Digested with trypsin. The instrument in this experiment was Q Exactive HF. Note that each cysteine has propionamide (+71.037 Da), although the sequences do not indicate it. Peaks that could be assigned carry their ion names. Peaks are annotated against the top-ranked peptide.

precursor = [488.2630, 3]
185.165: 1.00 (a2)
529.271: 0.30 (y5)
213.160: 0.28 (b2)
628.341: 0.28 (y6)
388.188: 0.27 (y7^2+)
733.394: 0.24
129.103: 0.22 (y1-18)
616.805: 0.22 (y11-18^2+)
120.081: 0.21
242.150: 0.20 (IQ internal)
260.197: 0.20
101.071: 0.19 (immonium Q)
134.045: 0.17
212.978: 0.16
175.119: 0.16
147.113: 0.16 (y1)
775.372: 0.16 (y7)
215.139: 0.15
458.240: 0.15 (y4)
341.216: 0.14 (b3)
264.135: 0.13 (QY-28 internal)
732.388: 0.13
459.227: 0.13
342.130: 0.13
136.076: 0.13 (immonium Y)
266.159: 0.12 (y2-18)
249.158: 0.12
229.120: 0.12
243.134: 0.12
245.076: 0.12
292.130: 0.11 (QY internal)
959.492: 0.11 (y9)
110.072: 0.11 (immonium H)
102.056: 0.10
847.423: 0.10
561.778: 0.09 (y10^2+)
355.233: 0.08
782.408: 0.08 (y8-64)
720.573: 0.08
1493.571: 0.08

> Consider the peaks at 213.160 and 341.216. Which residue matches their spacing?
gap=128.056; residue=glutamine (Q); residue mass=128.059

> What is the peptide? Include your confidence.
* VIQYLAM(ox)VASSHK (99%)

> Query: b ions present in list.
b2 and b3.

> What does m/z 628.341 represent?
The identity of the m/z 628.341 peak is y6: the last 6 residues (VASSHK), charge 1+.

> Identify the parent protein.
Myosin-11 (MYH11, A0A3Q1LWN6), residues 191 to 203; number of other genes with the same peptide: 1.

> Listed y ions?
y1, y4, y5, y6, y7, y9 and y10.